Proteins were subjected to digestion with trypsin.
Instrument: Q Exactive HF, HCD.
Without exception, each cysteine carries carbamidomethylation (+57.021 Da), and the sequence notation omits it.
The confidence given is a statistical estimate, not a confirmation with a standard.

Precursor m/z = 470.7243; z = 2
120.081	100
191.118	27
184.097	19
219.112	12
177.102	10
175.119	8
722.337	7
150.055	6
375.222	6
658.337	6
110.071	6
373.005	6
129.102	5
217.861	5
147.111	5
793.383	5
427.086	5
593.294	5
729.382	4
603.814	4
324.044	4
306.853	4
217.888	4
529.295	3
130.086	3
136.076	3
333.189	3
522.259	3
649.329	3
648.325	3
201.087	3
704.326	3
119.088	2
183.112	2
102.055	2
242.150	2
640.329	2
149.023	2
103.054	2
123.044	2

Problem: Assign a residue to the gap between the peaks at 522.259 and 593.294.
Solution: The residue mass of alanine (A) is 71.037, which matches the gap of 71.035.

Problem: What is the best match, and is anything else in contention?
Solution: FAEAM(+15.99)K(+100.02)K (prob. 99%)

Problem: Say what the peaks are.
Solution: y1 at 147.111, y2 at 375.222, y3 at 522.259, y4 at 593.294, y5 at 722.337, b2 at 219.112, y1-H2O at 129.102, y1-NH3 at 130.086, y4-CH4SO at 529.295, y5-CH4SO at 658.337, y5-H2O at 704.326, a2 at 191.118, int. AE at 201.087, immonium E at 102.055, immonium F at 120.081

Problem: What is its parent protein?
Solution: Succinate-semialdehyde dehydrogenase, mitochondrial (Aldh5a1, Q8BWF0), residues 348 to 354.

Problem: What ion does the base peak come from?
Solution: That's immonium F at m/z 120.081, in other words the immonium ion of phenylalanine.